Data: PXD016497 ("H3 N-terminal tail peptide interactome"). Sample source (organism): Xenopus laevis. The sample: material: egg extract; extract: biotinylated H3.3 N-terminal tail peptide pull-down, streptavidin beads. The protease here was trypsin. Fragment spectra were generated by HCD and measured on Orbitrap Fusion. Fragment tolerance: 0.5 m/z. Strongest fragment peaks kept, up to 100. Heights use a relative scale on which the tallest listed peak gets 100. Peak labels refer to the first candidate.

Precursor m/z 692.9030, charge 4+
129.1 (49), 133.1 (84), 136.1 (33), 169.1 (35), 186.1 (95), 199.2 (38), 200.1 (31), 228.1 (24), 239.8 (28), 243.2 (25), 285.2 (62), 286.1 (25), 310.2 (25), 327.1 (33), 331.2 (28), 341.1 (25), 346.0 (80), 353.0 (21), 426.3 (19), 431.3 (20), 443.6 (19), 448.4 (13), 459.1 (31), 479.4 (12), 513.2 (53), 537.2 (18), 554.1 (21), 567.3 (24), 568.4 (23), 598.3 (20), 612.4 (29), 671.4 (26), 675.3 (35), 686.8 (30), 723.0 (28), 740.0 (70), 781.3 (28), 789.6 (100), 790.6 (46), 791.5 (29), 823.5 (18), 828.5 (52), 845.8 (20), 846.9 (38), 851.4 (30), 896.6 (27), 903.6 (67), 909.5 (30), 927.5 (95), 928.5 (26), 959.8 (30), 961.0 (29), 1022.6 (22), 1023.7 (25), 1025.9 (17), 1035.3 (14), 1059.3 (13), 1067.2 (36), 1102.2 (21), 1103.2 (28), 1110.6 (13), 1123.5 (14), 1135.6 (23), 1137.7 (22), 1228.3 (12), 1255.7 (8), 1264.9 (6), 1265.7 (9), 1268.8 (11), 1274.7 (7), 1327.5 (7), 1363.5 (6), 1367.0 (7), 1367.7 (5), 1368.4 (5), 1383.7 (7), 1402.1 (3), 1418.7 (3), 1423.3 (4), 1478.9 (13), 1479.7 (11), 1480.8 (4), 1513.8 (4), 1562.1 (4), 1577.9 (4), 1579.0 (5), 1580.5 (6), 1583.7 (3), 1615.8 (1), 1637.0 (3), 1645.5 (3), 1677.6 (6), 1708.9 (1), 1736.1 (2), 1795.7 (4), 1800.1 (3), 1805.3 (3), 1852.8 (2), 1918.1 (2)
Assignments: 129.1 is y(1)-18 | 136.1 is immonium Y | 169.1 is b(2)-17 | 186.1 is b(2) | 285.2 is b(3) | 310.2 is y(2) | 426.3 is b(9)(2+) | 537.2 is y(4) | 675.3 is y(5)-18 | 740.0 is y(12)(2+) | 789.6 is y(13)(2+) | 845.8 is y(14)(2+) | 851.4 is b(9) | 909.5 is y(7) | 959.8 is y(16)(2+) | 1022.6 is y(8) | 1102.2 is y(19)(2+) | 1135.6 is y(9) | 1137.7 is y(20)(2+) | 1264.9 is y(10) | 1478.9 is y(12) | 1479.7 is y(12) M+1 | 1577.9 is y(13) | 1615.8 is b(16)-18 | 1918.1 is y(16)
Match: GQVLPAATLLNIVDVELISERVKYK (0.99)
PTMs: none
Cleavages seen: 14 of 24
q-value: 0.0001
Protein match: acetyl-CoA carboxylase (LOC108715603, A0A1L8HZX3)
Residues: 761-785
Organism: Xenopus laevis
Precursor neutral mass: 2767.583 Da
Stretches of unproven order: G1-Q2, L4-P5, A7-L9, L10-N11, D14-V15, S19-R21, V22-K23, Y24-K25